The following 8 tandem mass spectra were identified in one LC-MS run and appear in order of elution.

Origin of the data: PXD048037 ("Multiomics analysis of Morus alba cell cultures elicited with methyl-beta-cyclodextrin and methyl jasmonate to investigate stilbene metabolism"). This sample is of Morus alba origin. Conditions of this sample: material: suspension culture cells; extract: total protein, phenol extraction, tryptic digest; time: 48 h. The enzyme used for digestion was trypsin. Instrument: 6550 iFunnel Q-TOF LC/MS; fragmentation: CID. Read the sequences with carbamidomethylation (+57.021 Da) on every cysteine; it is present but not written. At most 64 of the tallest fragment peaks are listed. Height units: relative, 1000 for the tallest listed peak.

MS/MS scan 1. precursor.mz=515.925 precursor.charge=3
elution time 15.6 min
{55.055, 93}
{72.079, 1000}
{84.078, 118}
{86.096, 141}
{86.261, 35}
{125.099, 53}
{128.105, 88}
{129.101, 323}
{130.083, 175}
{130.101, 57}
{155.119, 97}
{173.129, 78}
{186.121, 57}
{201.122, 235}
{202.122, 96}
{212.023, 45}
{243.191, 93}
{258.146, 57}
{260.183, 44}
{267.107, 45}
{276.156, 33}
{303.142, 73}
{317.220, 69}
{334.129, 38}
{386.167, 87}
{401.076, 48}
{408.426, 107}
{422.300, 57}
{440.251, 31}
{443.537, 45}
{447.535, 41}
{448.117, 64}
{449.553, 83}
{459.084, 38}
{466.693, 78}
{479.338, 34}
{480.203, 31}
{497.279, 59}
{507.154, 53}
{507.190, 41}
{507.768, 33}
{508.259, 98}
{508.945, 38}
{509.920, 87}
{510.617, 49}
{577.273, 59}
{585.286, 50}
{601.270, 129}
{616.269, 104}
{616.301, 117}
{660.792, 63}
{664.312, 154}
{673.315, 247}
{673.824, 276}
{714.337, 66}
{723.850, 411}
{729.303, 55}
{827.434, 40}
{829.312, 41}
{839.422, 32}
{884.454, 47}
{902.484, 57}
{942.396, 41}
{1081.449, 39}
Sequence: VTNSEHMTELKEK (probable)
Modifications: none | Calculated monoisotopic mass: 1544.7505 Da | Observed mass: 1544.753 Da
Assigned peaks:
{55.055, 93} = none
{72.079, 1000} = imm V
{84.078, 118} = none
{86.096, 141} = imm L/I
{86.261, 35} = none
{125.099, 53} = none
{128.105, 88} = none
{129.101, 323} = y1-H2O
{130.083, 175} = none
{130.101, 57} = none
{155.119, 97} = none
{173.129, 78} = a2
{186.121, 57} = none
{201.122, 235} = b2
{202.122, 96} = none
{212.023, 45} = none
{243.191, 93} = none
{258.146, 57} = y2-H2O
{260.183, 44} = none
{267.107, 45} = internal EH
{276.156, 33} = y2
{303.142, 73} = none
{317.220, 69} = none
{334.129, 38} = none
{386.167, 87} = none
{401.076, 48} = none
{408.426, 107} = none
{422.300, 57} = none
{440.251, 31} = none
{443.537, 45} = none
{447.535, 41} = none
{448.117, 64} = none
{449.553, 83} = none
{459.084, 38} = none
{466.693, 78} = none
{479.338, 34} = none
{480.203, 31} = none
{497.279, 59} = none
{507.154, 53} = none
{507.190, 41} = none
{507.768, 33} = none
{508.259, 98} = y8²⁺
{508.945, 38} = none
{509.920, 87} = prec-H2O³⁺
{510.617, 49} = none
{577.273, 59} = none
{585.286, 50} = none
{601.270, 129} = none
{616.269, 104} = none
{616.301, 117} = y10²⁺
{660.792, 63} = none
{664.312, 154} = y11-H2O²⁺
{673.315, 247} = y11²⁺
{673.824, 276} = none
{714.337, 66} = none
{723.850, 411} = y12²⁺
{729.303, 55} = none
{827.434, 40} = none
{829.312, 41} = none
{839.422, 32} = none
{884.454, 47} = none
{902.484, 57} = none
{942.396, 41} = none
{1081.449, 39} = none

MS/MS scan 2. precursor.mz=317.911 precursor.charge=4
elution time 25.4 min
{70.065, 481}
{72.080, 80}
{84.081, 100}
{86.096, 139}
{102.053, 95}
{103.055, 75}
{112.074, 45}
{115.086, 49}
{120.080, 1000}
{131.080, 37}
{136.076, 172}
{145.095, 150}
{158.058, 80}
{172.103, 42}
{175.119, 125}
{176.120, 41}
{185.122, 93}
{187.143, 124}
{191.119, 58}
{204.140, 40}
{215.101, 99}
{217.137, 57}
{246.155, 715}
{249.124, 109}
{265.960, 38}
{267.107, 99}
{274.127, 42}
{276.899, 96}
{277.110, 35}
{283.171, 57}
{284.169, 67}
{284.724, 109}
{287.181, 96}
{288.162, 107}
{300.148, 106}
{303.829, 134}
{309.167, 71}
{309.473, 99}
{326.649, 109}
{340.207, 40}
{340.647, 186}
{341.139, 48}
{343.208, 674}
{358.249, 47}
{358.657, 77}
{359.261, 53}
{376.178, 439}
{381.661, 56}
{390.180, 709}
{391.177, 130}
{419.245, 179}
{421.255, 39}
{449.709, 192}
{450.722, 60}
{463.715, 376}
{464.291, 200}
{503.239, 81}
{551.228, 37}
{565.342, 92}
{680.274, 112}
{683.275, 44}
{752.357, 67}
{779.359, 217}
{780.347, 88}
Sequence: FEHHEVFPAR (probable)
Modifications: none | Calculated monoisotopic mass: 1267.6098 Da | Observed mass: 1267.615 Da
Assigned peaks:
{70.065, 481} = imm P
{72.080, 80} = imm V
{84.081, 100} = none
{86.096, 139} = none
{102.053, 95} = none
{103.055, 75} = none
{112.074, 45} = none
{115.086, 49} = none
{120.080, 1000} = imm F
{131.080, 37} = none
{136.076, 172} = none
{145.095, 150} = none
{158.058, 80} = none
{172.103, 42} = none
{175.119, 125} = y1
{176.120, 41} = none
{185.122, 93} = none
{187.143, 124} = none
{191.119, 58} = none
{204.140, 40} = none
{215.101, 99} = none
{217.137, 57} = none
{246.155, 715} = y2
{249.124, 109} = a2
{265.960, 38} = none
{267.107, 99} = internal EH
{274.127, 42} = none
{276.899, 96} = none
{277.110, 35} = none
{283.171, 57} = none
{284.169, 67} = none
{284.724, 109} = none
{287.181, 96} = none
{288.162, 107} = none
{300.148, 106} = none
{303.829, 134} = none
{309.167, 71} = none
{309.473, 99} = b7³⁺
{326.649, 109} = none
{340.207, 40} = none
{340.647, 186} = b5²⁺
{341.139, 48} = none
{343.208, 674} = y3
{358.249, 47} = none
{358.657, 77} = none
{359.261, 53} = none
{376.178, 439} = none
{381.661, 56} = none
{390.180, 709} = b6²⁺
{391.177, 130} = none
{419.245, 179} = none
{421.255, 39} = none
{449.709, 192} = none
{450.722, 60} = none
{463.715, 376} = b7²⁺
{464.291, 200} = none
{503.239, 81} = b8-H2O²⁺
{551.228, 37} = b4
{565.342, 92} = none
{680.274, 112} = b5
{683.275, 44} = none
{752.357, 67} = none
{779.359, 217} = b6
{780.347, 88} = none

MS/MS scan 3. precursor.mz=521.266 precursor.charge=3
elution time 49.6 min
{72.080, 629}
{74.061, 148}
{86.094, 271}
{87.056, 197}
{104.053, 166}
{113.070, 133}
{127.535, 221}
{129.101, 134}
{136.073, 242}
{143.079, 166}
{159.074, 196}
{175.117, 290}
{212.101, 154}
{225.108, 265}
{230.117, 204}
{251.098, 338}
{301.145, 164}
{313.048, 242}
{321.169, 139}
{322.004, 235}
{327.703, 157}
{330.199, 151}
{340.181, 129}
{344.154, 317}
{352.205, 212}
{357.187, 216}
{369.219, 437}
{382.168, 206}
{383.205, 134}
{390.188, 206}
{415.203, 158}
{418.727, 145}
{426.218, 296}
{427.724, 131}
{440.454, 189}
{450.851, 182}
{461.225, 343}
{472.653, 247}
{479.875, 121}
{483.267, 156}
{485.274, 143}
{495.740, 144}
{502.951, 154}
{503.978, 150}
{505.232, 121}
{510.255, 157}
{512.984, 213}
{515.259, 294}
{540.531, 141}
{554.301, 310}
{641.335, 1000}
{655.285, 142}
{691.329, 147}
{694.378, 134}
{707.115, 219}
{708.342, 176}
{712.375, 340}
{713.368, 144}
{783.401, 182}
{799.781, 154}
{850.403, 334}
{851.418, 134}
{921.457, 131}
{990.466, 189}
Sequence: MGSYLGVAAASANPPR (confident)
Modifications: none | Calculated monoisotopic mass: 1560.7719 Da | Observed mass: 1560.776 Da
Assigned peaks:
{72.080, 629} = imm V
{74.061, 148} = none
{86.094, 271} = imm L/I
{87.056, 197} = imm N
{104.053, 166} = imm M
{113.070, 133} = none
{127.535, 221} = none
{129.101, 134} = none
{136.073, 242} = imm Y
{143.079, 166} = none
{159.074, 196} = internal AS
{175.117, 290} = y1
{212.101, 154} = internal NP
{225.108, 265} = none
{230.117, 204} = none
{251.098, 338} = none
{301.145, 164} = none
{313.048, 242} = none
{321.169, 139} = y6²⁺
{322.004, 235} = none
{327.703, 157} = none
{330.199, 151} = none
{340.181, 129} = none
{344.154, 317} = internal ASAN
{352.205, 212} = none
{357.187, 216} = none
{369.219, 437} = y3
{382.168, 206} = none
{383.205, 134} = y8-H2O²⁺
{390.188, 206} = none
{415.203, 158} = none
{418.727, 145} = y9-H2O²⁺
{426.218, 296} = none
{427.724, 131} = y9²⁺
{440.454, 189} = none
{450.851, 182} = none
{461.225, 343} = none
{472.653, 247} = none
{479.875, 121} = none
{483.267, 156} = y4
{485.274, 143} = none
{495.740, 144} = none
{502.951, 154} = none
{503.978, 150} = none
{505.232, 121} = none
{510.255, 157} = none
{512.984, 213} = none
{515.259, 294} = prec-H2O³⁺
{540.531, 141} = none
{554.301, 310} = y5
{641.335, 1000} = y6
{655.285, 142} = none
{691.329, 147} = none
{694.378, 134} = none
{707.115, 219} = none
{708.342, 176} = b7
{712.375, 340} = y7
{713.368, 144} = none
{783.401, 182} = y8
{799.781, 154} = none
{850.403, 334} = b9
{851.418, 134} = none
{921.457, 131} = b10
{990.466, 189} = b11-H2O

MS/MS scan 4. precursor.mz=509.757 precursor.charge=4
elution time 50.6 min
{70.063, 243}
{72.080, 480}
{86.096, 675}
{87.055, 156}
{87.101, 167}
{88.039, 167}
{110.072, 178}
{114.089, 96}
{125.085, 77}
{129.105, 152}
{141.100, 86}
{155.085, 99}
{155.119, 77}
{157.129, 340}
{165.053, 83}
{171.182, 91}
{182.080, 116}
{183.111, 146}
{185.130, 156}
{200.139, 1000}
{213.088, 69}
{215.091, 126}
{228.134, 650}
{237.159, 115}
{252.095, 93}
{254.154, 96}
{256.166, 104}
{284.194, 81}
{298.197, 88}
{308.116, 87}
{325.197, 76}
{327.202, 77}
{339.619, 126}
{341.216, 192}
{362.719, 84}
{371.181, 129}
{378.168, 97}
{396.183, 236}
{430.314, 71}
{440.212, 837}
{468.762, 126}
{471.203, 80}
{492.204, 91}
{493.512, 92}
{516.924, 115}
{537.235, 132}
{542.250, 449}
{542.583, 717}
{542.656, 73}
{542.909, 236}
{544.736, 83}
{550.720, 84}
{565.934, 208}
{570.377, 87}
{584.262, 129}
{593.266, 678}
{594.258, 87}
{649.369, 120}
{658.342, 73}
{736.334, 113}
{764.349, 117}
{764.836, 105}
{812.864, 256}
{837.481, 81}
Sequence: NILAPGVADPHGTWHYCK (probable)
Modifications: only the fixed ones | Calculated monoisotopic mass: 2034.9734 Da | Observed mass: 2034.999 Da
Assigned peaks:
{70.063, 243} = imm P
{72.080, 480} = imm V
{86.096, 675} = imm L/I
{87.055, 156} = a1
{87.101, 167} = none
{88.039, 167} = imm D
{110.072, 178} = imm H
{114.089, 96} = none
{125.085, 77} = none
{129.105, 152} = none
{141.100, 86} = none
{155.085, 99} = none
{155.119, 77} = none
{157.129, 340} = none
{165.053, 83} = none
{171.182, 91} = none
{182.080, 116} = none
{183.111, 146} = none
{185.130, 156} = none
{200.139, 1000} = a2
{213.088, 69} = internal DP
{215.091, 126} = none
{228.134, 650} = b2
{237.159, 115} = none
{252.095, 93} = none
{254.154, 96} = none
{256.166, 104} = none
{284.194, 81} = none
{298.197, 88} = none
{308.116, 87} = none
{325.197, 76} = none
{327.202, 77} = none
{339.619, 126} = none
{341.216, 192} = b3
{362.719, 84} = none
{371.181, 129} = none
{378.168, 97} = none
{396.183, 236} = none
{430.314, 71} = none
{440.212, 837} = internal PGVAD
{468.762, 126} = none
{471.203, 80} = none
{492.204, 91} = none
{493.512, 92} = none
{516.924, 115} = none
{537.235, 132} = none
{542.250, 449} = y14³⁺
{542.583, 717} = y14³⁺ 13C
{542.656, 73} = none
{542.909, 236} = none
{544.736, 83} = y8²⁺
{550.720, 84} = none
{565.934, 208} = y15³⁺
{570.377, 87} = none
{584.262, 129} = y9-H2O²⁺
{593.266, 678} = y9²⁺
{594.258, 87} = none
{649.369, 120} = none
{658.342, 73} = none
{736.334, 113} = none
{764.349, 117} = y13²⁺
{764.836, 105} = none
{812.864, 256} = y14²⁺
{837.481, 81} = none

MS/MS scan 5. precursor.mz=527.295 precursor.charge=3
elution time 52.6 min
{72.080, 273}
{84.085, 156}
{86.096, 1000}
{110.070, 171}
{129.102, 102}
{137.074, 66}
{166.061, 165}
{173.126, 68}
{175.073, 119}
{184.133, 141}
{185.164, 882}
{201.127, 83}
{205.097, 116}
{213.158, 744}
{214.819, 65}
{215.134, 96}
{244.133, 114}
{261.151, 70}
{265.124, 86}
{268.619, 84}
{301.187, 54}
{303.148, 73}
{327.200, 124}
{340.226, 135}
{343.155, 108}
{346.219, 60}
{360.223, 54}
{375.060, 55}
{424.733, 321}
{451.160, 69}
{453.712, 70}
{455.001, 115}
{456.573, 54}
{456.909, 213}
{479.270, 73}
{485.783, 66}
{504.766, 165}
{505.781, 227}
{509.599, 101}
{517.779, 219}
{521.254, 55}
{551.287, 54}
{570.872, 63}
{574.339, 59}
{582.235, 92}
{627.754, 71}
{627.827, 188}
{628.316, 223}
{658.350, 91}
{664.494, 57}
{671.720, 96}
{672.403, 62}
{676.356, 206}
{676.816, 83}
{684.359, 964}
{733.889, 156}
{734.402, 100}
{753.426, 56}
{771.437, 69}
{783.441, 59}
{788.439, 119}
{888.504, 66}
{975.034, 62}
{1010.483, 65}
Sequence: LVIEDHSELAIVNK (probable)
Modifications: none | Calculated monoisotopic mass: 1578.8617 Da | Observed mass: 1578.863 Da
Assigned peaks:
{72.080, 273} = imm V
{84.085, 156} = none
{86.096, 1000} = imm L/I
{110.070, 171} = imm H
{129.102, 102} = y1-H2O
{137.074, 66} = none
{166.061, 165} = none
{173.126, 68} = none
{175.073, 119} = none
{184.133, 141} = none
{185.164, 882} = a2
{201.127, 83} = none
{205.097, 116} = none
{213.158, 744} = b2
{214.819, 65} = none
{215.134, 96} = none
{244.133, 114} = y2-NH3
{261.151, 70} = y2
{265.124, 86} = none
{268.619, 84} = none
{301.187, 54} = none
{303.148, 73} = none
{327.200, 124} = internal IVN
{340.226, 135} = none
{343.155, 108} = none
{346.219, 60} = none
{360.223, 54} = y3
{375.060, 55} = none
{424.733, 321} = none
{451.160, 69} = none
{453.712, 70} = none
{455.001, 115} = none
{456.573, 54} = y12³⁺
{456.909, 213} = none
{479.270, 73} = none
{485.783, 66} = none
{504.766, 165} = none
{505.781, 227} = y9²⁺
{509.599, 101} = none
{517.779, 219} = none
{521.254, 55} = none
{551.287, 54} = none
{570.872, 63} = none
{574.339, 59} = none
{582.235, 92} = none
{627.754, 71} = none
{627.827, 188} = y11²⁺
{628.316, 223} = none
{658.350, 91} = none
{664.494, 57} = none
{671.720, 96} = none
{672.403, 62} = none
{676.356, 206} = none
{676.816, 83} = none
{684.359, 964} = y12²⁺
{733.889, 156} = y13²⁺
{734.402, 100} = none
{753.426, 56} = none
{771.437, 69} = none
{783.441, 59} = none
{788.439, 119} = none
{888.504, 66} = none
{975.034, 62} = none
{1010.483, 65} = none

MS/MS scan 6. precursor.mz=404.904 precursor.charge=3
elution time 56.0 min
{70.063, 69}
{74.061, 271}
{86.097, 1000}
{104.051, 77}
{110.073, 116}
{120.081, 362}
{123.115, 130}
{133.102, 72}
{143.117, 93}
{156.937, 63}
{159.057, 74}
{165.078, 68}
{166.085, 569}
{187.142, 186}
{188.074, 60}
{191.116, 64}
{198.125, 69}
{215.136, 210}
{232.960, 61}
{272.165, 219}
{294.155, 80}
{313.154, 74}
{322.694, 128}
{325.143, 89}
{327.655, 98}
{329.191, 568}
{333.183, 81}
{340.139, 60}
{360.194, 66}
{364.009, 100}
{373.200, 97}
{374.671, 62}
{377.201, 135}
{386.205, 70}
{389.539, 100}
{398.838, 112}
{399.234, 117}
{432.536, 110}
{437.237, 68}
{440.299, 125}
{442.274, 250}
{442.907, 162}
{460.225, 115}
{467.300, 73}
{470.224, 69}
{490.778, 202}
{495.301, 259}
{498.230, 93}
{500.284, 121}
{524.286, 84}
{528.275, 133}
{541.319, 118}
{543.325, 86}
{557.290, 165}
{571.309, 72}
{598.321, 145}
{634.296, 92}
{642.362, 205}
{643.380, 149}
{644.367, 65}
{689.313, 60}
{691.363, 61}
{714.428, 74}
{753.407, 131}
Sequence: LTDAVGLTLGPR (probable)
Modifications: none | Calculated monoisotopic mass: 1211.6874 Da | Observed mass: 1211.690 Da
Assigned peaks:
{70.063, 69} = imm P
{74.061, 271} = none
{86.097, 1000} = imm L/I
{104.051, 77} = none
{110.073, 116} = none
{120.081, 362} = none
{123.115, 130} = none
{133.102, 72} = none
{143.117, 93} = none
{156.937, 63} = none
{159.057, 74} = none
{165.078, 68} = none
{166.085, 569} = none
{187.142, 186} = a2
{188.074, 60} = none
{191.116, 64} = none
{198.125, 69} = none
{215.136, 210} = b2
{232.960, 61} = none
{272.165, 219} = y5²⁺
{294.155, 80} = none
{313.154, 74} = none
{322.694, 128} = none
{325.143, 89} = none
{327.655, 98} = none
{329.191, 568} = y3
{333.183, 81} = none
{340.139, 60} = none
{360.194, 66} = none
{364.009, 100} = none
{373.200, 97} = none
{374.671, 62} = none
{377.201, 135} = none
{386.205, 70} = none
{389.539, 100} = none
{398.838, 112} = none
{399.234, 117} = none
{432.536, 110} = none
{437.237, 68} = none
{440.299, 125} = none
{442.274, 250} = y4
{442.907, 162} = none
{460.225, 115} = none
{467.300, 73} = none
{470.224, 69} = none
{490.778, 202} = y10-H2O²⁺
{495.301, 259} = none
{498.230, 93} = none
{500.284, 121} = none
{524.286, 84} = none
{528.275, 133} = none
{541.319, 118} = none
{543.325, 86} = y5
{557.290, 165} = b6
{571.309, 72} = none
{598.321, 145} = none
{634.296, 92} = none
{642.362, 205} = none
{643.380, 149} = none
{644.367, 65} = none
{689.313, 60} = none
{691.363, 61} = none
{714.428, 74} = none
{753.407, 131} = b8-H2O

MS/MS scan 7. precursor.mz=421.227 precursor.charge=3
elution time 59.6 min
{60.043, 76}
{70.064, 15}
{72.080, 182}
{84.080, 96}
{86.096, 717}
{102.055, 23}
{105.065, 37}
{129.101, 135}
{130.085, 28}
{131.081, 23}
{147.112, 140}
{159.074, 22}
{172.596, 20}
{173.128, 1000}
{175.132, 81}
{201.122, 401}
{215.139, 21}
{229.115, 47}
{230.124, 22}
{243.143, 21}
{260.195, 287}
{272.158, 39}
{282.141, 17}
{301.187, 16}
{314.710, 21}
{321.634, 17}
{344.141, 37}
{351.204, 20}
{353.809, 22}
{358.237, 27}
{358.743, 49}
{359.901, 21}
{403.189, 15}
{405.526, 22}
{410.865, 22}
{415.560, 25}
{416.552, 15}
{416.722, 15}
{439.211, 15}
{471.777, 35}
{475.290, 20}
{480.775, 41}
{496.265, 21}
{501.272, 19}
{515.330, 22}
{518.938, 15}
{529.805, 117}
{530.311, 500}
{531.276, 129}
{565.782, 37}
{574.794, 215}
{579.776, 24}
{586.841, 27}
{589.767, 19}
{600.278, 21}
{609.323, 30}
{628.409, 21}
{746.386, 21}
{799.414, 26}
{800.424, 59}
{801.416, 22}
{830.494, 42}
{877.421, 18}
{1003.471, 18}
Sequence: LSAIMHSIFDK (confident)
Modifications: none | Calculated monoisotopic mass: 1260.6536 Da | Observed mass: 1260.659 Da
Assigned peaks:
{60.043, 76} = imm S
{70.064, 15} = none
{72.080, 182} = none
{84.080, 96} = imm K-NH3
{86.096, 717} = imm L/I
{102.055, 23} = none
{105.065, 37} = none
{129.101, 135} = y1-H2O
{130.085, 28} = y1-NH3
{131.081, 23} = internal SA-CO
{147.112, 140} = y1
{159.074, 22} = internal SA
{172.596, 20} = none
{173.128, 1000} = a2
{175.132, 81} = none
{201.122, 401} = b2
{215.139, 21} = none
{229.115, 47} = none
{230.124, 22} = none
{243.143, 21} = none
{260.195, 287} = none
{272.158, 39} = b3
{282.141, 17} = none
{301.187, 16} = none
{314.710, 21} = none
{321.634, 17} = none
{344.141, 37} = none
{351.204, 20} = none
{353.809, 22} = none
{358.237, 27} = none
{358.743, 49} = none
{359.901, 21} = none
{403.189, 15} = none
{405.526, 22} = none
{410.865, 22} = none
{415.560, 25} = none
{416.552, 15} = none
{416.722, 15} = none
{439.211, 15} = y7²⁺
{471.777, 35} = none
{475.290, 20} = none
{480.775, 41} = none
{496.265, 21} = none
{501.272, 19} = none
{515.330, 22} = none
{518.938, 15} = none
{529.805, 117} = none
{530.311, 500} = none
{531.276, 129} = y9²⁺
{565.782, 37} = y10-H2O²⁺
{574.794, 215} = y10²⁺
{579.776, 24} = none
{586.841, 27} = none
{589.767, 19} = none
{600.278, 21} = none
{609.323, 30} = y5
{628.409, 21} = none
{746.386, 21} = y6
{799.414, 26} = none
{800.424, 59} = none
{801.416, 22} = none
{830.494, 42} = none
{877.421, 18} = y7
{1003.471, 18} = none

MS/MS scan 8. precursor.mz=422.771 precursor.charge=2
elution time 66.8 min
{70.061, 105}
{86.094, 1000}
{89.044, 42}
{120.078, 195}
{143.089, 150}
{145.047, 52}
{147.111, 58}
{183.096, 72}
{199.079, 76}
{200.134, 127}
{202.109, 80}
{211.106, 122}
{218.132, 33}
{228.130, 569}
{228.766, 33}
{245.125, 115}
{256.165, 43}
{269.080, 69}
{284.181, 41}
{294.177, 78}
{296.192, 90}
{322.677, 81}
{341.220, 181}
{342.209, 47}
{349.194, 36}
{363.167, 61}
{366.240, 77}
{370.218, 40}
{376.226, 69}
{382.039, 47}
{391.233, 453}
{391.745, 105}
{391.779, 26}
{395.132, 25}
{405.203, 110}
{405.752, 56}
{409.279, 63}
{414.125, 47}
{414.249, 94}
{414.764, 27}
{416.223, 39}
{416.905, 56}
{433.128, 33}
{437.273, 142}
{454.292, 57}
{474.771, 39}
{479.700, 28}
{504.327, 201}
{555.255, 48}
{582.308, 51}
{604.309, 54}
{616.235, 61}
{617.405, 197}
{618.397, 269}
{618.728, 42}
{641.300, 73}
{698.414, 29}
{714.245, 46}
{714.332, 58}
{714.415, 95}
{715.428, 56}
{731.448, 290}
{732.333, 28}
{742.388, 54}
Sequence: LNILPFK (confident)
Modifications: none | Calculated monoisotopic mass: 843.5218 Da | Observed mass: 843.527 Da
Assigned peaks:
{70.061, 105} = none
{86.094, 1000} = imm L/I
{89.044, 42} = none
{120.078, 195} = imm F
{143.089, 150} = none
{145.047, 52} = none
{147.111, 58} = y1
{183.096, 72} = none
{199.079, 76} = none
{200.134, 127} = none
{202.109, 80} = none
{211.106, 122} = b2-NH3
{218.132, 33} = none
{228.130, 569} = b2
{228.766, 33} = none
{245.125, 115} = none
{256.165, 43} = none
{269.080, 69} = none
{284.181, 41} = none
{294.177, 78} = y2
{296.192, 90} = none
{322.677, 81} = none
{341.220, 181} = b3
{342.209, 47} = none
{349.194, 36} = none
{363.167, 61} = none
{366.240, 77} = none
{370.218, 40} = none
{376.226, 69} = none
{382.039, 47} = none
{391.233, 453} = y3
{391.745, 105} = none
{391.779, 26} = none
{395.132, 25} = none
{405.203, 110} = none
{405.752, 56} = none
{409.279, 63} = none
{414.125, 47} = none
{414.249, 94} = prec-NH3²⁺
{414.764, 27} = none
{416.223, 39} = none
{416.905, 56} = none
{433.128, 33} = none
{437.273, 142} = b4-NH3
{454.292, 57} = none
{474.771, 39} = none
{479.700, 28} = none
{504.327, 201} = y4
{555.255, 48} = none
{582.308, 51} = none
{604.309, 54} = none
{616.235, 61} = none
{617.405, 197} = y5
{618.397, 269} = none
{618.728, 42} = none
{641.300, 73} = none
{698.414, 29} = b6
{714.245, 46} = none
{714.332, 58} = none
{714.415, 95} = y6-NH3
{715.428, 56} = none
{731.448, 290} = y6
{732.333, 28} = none
{742.388, 54} = none